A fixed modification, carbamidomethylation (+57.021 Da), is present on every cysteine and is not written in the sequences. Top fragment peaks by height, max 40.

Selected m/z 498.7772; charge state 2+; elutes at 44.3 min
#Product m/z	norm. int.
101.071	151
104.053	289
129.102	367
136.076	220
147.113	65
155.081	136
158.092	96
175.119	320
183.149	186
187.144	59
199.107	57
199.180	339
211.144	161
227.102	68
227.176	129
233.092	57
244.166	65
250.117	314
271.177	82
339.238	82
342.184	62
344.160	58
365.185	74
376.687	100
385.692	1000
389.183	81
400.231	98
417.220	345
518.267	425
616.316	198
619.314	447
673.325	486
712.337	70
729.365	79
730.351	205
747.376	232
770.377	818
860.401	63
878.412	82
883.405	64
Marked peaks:
y1 +R	175.119
y4 +AGP	400.231
y6 +SE	616.316
y7 +G	673.325
y8 +P	770.377
y8++	385.692
b2 +IL	227.176
y1-NH3	158.092
y8-H2O++	376.687
a2	199.180
int(PG)	155.081
int(LP-CO)	183.149
int(LP)	211.144
Interpretation: ILPGSEAGPR, 0.99
Elemental formula: C43H73N13O14 | Calculated mass: 995.5400 Da | Error: -0.1 ppm | Intensity explained: 49% | Bond coverage: 5 of 9 | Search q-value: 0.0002 | Species: Mus musculus | Order not fixed by the main ion series: S5-E6, A7-P9

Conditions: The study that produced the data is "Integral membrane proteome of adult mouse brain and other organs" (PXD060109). Source species: Mus musculus. Protein digestion was performed with trypsin.